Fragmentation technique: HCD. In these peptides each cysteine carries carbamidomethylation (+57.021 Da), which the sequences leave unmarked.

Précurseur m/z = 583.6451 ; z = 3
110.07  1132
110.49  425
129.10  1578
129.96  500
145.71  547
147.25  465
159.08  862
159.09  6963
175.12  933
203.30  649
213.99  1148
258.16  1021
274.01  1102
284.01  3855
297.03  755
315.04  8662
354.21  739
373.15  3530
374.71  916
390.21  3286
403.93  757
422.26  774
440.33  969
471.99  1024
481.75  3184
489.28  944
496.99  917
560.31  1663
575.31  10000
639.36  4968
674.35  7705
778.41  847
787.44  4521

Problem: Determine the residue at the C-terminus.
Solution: The residue is arginine (R).

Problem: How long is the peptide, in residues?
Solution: Residue count: 17.

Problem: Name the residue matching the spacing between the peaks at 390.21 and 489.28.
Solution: With a residue mass of 99.07, valine (V) matches the gap of 99.07.

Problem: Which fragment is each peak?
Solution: 175.12: y1; 390.21: y4; 489.28: y5; 560.31: y6; 674.35: y7; 787.44: y8; 575.31: y12^2+; 639.36: y13^2+; 373.15: b3; 481.75: b9^2+; 354.21: KPGA internal; 110.07: imm H; 159.09: imm W

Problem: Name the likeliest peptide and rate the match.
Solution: GEWVKPGAHINAVGASR, probability 0.99